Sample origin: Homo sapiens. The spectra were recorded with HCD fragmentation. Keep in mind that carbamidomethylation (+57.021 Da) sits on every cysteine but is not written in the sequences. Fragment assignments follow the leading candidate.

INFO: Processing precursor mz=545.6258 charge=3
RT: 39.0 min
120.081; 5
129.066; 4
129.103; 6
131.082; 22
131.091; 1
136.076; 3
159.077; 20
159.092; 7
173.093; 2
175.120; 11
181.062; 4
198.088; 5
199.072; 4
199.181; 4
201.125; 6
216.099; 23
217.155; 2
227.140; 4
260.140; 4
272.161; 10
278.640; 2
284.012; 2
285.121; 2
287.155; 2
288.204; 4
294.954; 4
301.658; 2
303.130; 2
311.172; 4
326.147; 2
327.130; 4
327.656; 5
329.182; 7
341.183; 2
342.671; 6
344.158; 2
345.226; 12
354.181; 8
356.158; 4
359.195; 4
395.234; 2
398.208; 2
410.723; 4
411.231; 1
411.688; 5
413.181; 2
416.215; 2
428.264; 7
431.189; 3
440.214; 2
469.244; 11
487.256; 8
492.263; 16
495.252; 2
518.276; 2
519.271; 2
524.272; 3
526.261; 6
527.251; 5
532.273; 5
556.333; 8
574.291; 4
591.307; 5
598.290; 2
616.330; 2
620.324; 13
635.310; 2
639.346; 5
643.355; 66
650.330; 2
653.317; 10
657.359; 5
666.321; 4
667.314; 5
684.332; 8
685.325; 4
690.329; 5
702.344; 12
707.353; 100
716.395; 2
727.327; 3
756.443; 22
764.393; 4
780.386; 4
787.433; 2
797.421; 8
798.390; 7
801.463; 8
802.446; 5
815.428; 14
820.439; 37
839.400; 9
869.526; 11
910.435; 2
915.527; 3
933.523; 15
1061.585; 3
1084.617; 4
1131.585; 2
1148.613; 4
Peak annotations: 175.12 is y1, 288.20 is y2, 345.23 is y3, 492.26 is y4, 620.32 is y5, 707.35 is y6, 354.18 is y6++, 820.44 is y7, 410.72 is y7++, 933.52 is y8, 1061.59 is y9, 1148.61 is y10, 159.08 is b2, 272.16 is b3, 359.20 is b4, 487.26 is b5, 574.29 is b6, 702.34 is b7, 815.43 is b8, 428.26 is y4-CH4SO, 643.36 is y6-CH4SO, 690.33 is y6-NH3, 756.44 is y7-CH4SO, 869.53 is y8-CH4SO, 1084.62 is y10-CH4SO, 1131.59 is y10-NH3, 341.18 is b4-H2O, 469.24 is b5-H2O, 684.33 is b7-H2O, 797.42 is b8-H2O, 131.08 is a2, 787.43 is a8, 198.09 is int(SQ-H2O), 201.13 is int(LS), 216.10 is int(SQ), 285.12 is int(SQS-H2O), 303.13 is int(SQS), 311.17 is int(LSQ-H2O), 326.15 is int(QSQ-H2O), 329.18 is int(LSQ), 344.16 is int(QSQ), 416.22 is int(LSQS), 431.19 is int(SQSQ)
Proposed sequence: SALSQSQLISQM[+15.9949]GIR [near certain, 99%]
Modified residues: oxidation on M12
Elemental formula: C67H119N21O24S
Monoisotopic mass: 1633.8458 Da
Explained intensity: 71%
Source protein: TOX high mobility group box family member 2 (TOX2, Q96NM4)